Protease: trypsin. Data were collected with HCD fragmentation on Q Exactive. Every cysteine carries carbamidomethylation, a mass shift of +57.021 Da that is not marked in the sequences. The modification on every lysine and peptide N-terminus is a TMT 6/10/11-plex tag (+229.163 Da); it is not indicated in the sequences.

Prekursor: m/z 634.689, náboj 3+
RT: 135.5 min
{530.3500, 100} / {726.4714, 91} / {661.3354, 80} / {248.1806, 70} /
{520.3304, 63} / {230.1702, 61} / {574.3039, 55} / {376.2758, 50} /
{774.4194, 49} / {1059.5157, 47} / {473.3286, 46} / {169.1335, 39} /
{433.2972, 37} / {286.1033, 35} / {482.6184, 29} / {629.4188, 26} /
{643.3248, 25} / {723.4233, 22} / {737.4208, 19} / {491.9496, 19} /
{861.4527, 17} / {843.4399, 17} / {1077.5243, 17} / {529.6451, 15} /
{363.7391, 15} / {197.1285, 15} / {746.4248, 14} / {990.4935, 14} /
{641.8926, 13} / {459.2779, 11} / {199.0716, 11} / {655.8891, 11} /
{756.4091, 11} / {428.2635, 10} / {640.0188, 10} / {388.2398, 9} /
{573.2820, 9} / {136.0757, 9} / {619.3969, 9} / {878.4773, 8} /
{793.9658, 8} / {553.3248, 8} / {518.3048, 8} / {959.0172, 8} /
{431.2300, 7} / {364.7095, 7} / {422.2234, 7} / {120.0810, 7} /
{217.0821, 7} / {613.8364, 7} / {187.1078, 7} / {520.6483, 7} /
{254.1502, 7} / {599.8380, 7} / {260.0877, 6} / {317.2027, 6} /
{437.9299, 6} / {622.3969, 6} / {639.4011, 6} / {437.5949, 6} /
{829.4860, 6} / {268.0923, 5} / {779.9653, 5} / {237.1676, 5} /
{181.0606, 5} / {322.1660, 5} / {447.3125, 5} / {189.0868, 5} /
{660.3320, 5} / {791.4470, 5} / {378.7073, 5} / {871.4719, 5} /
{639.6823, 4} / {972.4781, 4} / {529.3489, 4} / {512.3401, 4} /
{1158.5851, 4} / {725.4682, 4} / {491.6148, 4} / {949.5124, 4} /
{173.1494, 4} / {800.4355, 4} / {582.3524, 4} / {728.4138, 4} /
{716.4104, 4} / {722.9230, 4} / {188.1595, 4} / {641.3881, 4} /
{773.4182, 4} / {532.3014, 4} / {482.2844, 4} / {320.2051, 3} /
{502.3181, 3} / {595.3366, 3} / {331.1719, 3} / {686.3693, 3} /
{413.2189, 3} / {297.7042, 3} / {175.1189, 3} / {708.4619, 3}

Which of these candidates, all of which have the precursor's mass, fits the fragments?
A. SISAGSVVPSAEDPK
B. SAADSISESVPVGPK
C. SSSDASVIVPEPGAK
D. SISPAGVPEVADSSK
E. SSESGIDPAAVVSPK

B fits best.

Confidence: 0.99
Assigned peaks:
- 376.2758: y1
- 473.3286: y2
- 237.1676: y2 2+
- 530.3500: y3
- 629.4188: y4
- 726.4714: y5
- 363.7391: y5 2+
- 317.2027: b1
- 388.2398: b2
- 459.2779: b3
- 574.3039: b4
- 661.3354: b5
- 774.4194: b6
- 861.4527: b7
- 990.4935: b8
- 1077.5243: b9
- 512.3401: y3-H2O
- 643.3248: b5-H2O
- 756.4091: b6-H2O
- 843.4399: b7-H2O
- 972.4781: b8-H2O
- 1059.5157: b9-H2O
- 1158.5851: b10-H2O
- 746.4248: a6
- 169.1335: int. VP-CO
- 187.1078: int. SV
- 189.0868: int. SE-CO
- 197.1285: int. VP
- 199.0716: int. SE-H2O
- 217.0821: int. SE
- 254.1502: int. PVG
- 230.1702: cleaved tag